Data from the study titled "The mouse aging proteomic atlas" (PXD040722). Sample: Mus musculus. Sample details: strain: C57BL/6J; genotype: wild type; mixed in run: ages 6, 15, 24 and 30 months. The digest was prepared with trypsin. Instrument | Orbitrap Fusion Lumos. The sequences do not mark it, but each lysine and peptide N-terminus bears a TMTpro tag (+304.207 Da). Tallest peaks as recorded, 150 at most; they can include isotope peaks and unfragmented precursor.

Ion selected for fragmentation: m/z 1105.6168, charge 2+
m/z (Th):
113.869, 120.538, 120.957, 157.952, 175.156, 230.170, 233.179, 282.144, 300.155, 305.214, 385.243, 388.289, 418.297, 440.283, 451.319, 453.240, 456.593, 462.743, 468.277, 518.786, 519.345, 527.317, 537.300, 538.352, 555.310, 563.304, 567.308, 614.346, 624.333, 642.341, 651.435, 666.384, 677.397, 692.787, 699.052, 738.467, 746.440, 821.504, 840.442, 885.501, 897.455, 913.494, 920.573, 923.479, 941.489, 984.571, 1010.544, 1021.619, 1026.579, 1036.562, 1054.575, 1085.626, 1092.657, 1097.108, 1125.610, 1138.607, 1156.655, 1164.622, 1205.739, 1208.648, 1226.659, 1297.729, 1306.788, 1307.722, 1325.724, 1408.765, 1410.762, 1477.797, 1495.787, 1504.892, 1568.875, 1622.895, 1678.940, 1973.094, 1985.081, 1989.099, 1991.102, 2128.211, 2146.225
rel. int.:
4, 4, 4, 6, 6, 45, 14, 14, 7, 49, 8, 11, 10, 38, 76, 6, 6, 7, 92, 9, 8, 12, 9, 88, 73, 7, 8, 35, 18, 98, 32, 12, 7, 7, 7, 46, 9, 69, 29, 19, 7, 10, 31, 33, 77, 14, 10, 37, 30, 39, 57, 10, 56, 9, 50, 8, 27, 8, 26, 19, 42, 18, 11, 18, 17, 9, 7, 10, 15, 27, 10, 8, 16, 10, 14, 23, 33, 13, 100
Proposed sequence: YSSPTTIATVM(+15.99)SLSK (0.99)
Modified residues: oxidation on M11 | Calculated mass: 2209.2161 Da | Mass error: +1.3 ppm | Explained intensity: 76% | Bond coverage: 13 of 14 | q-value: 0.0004 | Protein match: Peroxisomal bifunctional enzyme (Ehhadh, Q9DBM2) | Location: 445-459 | Taxon: Mus musculus | Precursor neutral mass: 2209.219 Da | Residues the ladder does not order: P4-T5
Peaks accounted for:
642.341  b3
468.277  b1
538.352  y2
941.489  b6
451.319  y1
555.310  b2
821.504  y5-CH4SO
1054.575  b7
1092.657  y8-CH4SO
1125.610  b8
305.214  tag ion
738.467  y4
1226.659  b9
1036.562  b7-H2O
440.283  a1
1021.619  y7-CH4SO
614.346  a3
923.479  b6-H2O
651.435  y3
920.573  y6-CH4SO
1026.579  a7
840.442  b5
1156.655  y8
1504.892  y12-CH4SO
1205.739  y9-CH4SO
885.501  y5
1208.648  b9-H2O
1307.722  b10-H2O
1297.729  a10
624.333  b3-H2O
1325.724  b10
1495.787  b12-CH4SO
984.571  y6
282.144  PTT-H2O internal
527.317  a2
1306.788  y10-CH4SO
913.494  a6
1568.875  y12
1085.626  y7
1408.765  b11-CH4SO
537.300  b2-H2O
1097.108  prec-NH3 2+
385.243  IATV internal
300.155  PTT internal